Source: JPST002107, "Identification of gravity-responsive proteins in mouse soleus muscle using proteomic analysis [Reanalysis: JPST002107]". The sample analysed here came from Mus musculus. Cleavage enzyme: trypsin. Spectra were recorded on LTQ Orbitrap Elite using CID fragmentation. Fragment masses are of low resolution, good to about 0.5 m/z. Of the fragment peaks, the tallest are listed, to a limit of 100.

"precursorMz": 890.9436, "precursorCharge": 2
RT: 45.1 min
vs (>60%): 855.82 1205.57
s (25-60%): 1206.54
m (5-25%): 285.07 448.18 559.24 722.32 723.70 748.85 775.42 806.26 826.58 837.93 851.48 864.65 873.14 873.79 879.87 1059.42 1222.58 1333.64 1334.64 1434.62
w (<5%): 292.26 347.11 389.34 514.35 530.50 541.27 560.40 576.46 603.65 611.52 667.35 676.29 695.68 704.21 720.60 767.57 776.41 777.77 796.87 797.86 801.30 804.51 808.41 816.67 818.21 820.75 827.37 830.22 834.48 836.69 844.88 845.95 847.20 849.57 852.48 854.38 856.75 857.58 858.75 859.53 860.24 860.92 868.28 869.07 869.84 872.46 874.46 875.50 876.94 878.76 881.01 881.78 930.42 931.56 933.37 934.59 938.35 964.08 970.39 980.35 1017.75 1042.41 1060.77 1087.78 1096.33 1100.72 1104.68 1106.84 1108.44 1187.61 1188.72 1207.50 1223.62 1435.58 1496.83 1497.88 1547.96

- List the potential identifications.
  (cam)-LNYKPQEEYPDLSK
Estimated confidence: very likely, 85%

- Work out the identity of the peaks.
  b2 (285.07), y3 (347.11), b3 (448.18), y5-H2O (541.27), y5 or b4-NH3 (559.24), y11++ (667.35), y6 (722.32), y12++ (748.85), y7 (851.48), y7 isotope (852.48), b7 (930.42), y8 (980.35), b8-NH3 (1042.41), b8 (1059.42), y9 (1108.44), y10-H2O (1187.61), y10 (1205.57), y10 isotope (1206.54), b9 (1222.58), b9 isotope (1223.62), y11 (1333.64), y11 isotope (1334.64), b11 (1434.62), b11 isotope (1435.58)

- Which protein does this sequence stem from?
  Creatine kinase M-type (Ckm, P07310), residues 12 to 25.

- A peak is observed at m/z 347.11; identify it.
  The ion observed at m/z 347.11 is y3. It represents the last 3 residues (LSK), charge 1+.

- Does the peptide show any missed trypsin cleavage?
  Missed sites: 0.